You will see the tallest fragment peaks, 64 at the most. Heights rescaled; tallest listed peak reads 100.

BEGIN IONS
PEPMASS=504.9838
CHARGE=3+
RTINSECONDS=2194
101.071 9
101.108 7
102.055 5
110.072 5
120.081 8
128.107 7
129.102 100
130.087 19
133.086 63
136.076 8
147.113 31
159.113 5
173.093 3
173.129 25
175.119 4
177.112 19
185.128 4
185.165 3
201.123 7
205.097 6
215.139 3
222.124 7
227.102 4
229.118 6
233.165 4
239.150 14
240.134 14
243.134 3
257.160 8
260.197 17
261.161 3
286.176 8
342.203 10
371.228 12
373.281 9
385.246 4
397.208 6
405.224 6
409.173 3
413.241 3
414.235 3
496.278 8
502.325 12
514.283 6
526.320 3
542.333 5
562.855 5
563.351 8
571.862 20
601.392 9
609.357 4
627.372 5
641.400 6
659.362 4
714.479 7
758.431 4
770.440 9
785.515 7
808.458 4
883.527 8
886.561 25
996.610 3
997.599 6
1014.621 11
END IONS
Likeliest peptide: Q[Deamidated]IKKQTALVELLK (confidence 98%)
PTMs: deamidation on Q1 | Molecular formula: C69H125N17O20 | Mass error: +0.6 ppm | Matched intensity: 57% | Backbone bonds with an ion: 11 of 12 | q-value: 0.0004 | Protein: Albumin (ALB, P02769) | Protein positions: 545-557 | Observed mass: 1511.930 Da
Fragment annotation:
immonium Q 101.071
immonium K 101.108
a1 102.055
y1-H2O 129.102
y1-NH3 130.087
y1 147.113
b3-H2O^2 177.112
a2 215.139
b2 243.134
y2 260.197
internal-TAL 286.176
internal-LVE 342.203
b3 371.228
y3 373.281
internal-TALV 385.246
internal-ALVE 413.241
internal-QTAL 414.235
y4 502.325
y10-H2O^2 562.855
y10-NH3^2 563.351
y10^2 571.862
y5 601.392
y6 714.479
y7 785.515
y8 886.561
y9-H2O 996.610
y9-NH3 997.599
y9 1014.621

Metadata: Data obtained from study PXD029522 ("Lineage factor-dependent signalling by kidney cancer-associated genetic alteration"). organism=Homo sapiens. Sample details: material: cells; health: clear cell renal cell carcinoma; treatment: anti-HIF2A pull-down. enzyme=trypsin. Run on Q Exactive, fragmented with HCD.